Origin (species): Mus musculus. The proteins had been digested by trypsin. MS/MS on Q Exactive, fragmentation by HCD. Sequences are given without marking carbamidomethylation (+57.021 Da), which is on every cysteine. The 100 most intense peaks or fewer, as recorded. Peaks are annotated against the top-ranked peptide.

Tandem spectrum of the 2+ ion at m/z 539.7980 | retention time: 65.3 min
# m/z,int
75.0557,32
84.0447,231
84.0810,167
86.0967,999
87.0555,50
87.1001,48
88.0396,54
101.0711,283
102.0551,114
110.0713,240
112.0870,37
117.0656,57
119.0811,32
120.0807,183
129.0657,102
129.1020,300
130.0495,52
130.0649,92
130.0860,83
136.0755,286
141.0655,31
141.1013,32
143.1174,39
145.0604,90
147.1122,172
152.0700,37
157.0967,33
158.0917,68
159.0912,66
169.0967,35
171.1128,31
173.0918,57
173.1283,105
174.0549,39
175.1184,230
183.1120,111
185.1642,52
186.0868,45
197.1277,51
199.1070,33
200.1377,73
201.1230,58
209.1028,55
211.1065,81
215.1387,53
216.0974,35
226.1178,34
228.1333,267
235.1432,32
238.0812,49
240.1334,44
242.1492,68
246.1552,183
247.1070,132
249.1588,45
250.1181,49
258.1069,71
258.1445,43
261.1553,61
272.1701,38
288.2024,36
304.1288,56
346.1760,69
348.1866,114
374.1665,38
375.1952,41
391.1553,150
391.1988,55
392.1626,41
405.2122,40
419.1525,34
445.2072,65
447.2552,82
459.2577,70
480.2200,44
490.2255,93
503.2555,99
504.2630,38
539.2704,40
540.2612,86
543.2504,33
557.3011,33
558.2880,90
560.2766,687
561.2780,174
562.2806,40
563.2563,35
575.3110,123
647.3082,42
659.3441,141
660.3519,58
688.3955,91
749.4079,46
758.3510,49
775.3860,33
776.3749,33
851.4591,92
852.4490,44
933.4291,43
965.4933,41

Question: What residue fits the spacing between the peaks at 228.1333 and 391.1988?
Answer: They sit 163.0655 apart, and that matches tyrosine (Y) (residue mass 163.0633).

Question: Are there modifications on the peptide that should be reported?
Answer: No modifications to list.

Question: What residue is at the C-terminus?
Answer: K = lysine.

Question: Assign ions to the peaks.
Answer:
mz,ion
147.1122,y1 +K
261.1553,y2 +N
348.1866,y3 +S
447.2552,y4 +V
575.3110,y5 +Q
688.3955,y6 +I
851.4591,y7 +Y
965.4933,y8 +N
228.1333,b2 +LN
391.1988,b3 +Y
129.1020,y1-H2O
130.0860,y1-NH3
557.3011,y5-H2O
558.2880,y5-NH3
211.1065,b2-NH3
374.1665,b3-NH3
200.1377,a2
405.2122,int YIQ
84.0447,imm. Q-NH3
84.0810,imm. K-NH3
86.0967,imm. L/I
87.0555,imm. N
101.0711,imm. Q
136.0755,imm. Y
87.1001,imm. L/I 13C

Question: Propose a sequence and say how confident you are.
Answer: LNYIQVSNK - 0.99

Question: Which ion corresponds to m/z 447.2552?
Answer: Peak at m/z 447.2552, assigned y4: the last 4 residues (VSNK), charge 1+.

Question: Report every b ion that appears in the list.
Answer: b2 and b3.